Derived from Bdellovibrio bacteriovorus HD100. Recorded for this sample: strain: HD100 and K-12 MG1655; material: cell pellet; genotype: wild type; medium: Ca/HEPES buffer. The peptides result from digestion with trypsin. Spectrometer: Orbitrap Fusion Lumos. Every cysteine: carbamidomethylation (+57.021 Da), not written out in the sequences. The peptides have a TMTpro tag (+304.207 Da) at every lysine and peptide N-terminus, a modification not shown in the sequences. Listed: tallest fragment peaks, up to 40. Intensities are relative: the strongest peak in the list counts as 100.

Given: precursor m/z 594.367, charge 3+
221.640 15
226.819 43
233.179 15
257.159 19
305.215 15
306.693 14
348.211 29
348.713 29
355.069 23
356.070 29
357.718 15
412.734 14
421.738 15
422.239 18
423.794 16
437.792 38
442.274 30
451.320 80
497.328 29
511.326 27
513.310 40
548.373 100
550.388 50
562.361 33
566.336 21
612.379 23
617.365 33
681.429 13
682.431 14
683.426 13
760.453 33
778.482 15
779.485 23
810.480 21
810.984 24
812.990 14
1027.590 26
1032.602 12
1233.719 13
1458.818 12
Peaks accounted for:
ion	m/z
whole tag	305.215
b_2(2+)	437.792
y_1	451.320
b_3(2+)	511.326
y_2	548.373
b_5(2+)	617.365
y_4	760.453
b_5	1233.719
Rank 1: KHFPDPK
Chance of being right: 0.90
Mods: only the fixed ones; Elemental formula: C65[13C]21H136N14[15N]6O19; Matched intensity: 32%; Backbone bonds with an ion: 4 of 6; Observed mass: 1780.079 Da